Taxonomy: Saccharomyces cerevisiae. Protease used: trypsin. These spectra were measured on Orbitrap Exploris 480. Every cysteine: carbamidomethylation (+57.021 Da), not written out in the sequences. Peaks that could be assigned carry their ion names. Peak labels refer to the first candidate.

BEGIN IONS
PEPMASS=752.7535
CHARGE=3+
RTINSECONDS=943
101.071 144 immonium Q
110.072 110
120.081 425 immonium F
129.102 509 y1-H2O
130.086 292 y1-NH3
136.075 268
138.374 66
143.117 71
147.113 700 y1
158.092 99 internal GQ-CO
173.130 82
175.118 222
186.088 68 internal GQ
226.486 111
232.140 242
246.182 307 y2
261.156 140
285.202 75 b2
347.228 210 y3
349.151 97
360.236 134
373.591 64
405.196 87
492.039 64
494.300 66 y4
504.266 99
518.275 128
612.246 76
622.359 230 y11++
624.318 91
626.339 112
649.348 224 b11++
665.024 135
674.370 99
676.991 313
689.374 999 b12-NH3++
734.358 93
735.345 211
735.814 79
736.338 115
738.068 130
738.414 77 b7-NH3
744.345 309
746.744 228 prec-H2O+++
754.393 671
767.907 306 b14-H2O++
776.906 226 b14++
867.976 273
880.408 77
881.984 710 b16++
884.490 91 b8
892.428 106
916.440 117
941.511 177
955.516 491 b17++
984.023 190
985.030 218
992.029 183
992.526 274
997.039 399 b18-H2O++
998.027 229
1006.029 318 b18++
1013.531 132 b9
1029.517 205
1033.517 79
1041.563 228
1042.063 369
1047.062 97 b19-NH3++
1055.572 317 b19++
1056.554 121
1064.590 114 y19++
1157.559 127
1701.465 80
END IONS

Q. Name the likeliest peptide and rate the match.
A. KRGQVVSEEQRPGTPLFTVK
Reliability: confident

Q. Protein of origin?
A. Elongation factor 2 (EFT1, P32324), residues 750 to 769.

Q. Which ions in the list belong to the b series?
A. b2, b8, b9, b11, b14, b16, b17, b18 and b19.

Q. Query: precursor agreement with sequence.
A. From the calculated m/z, 752.7535, an error of 0.0 ppm follows.

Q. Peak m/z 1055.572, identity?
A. The peak at m/z 1055.572 belongs to b19++, i.e. the first 19 residues (KRGQVVSEEQRPGTPLFTV), charge 2+.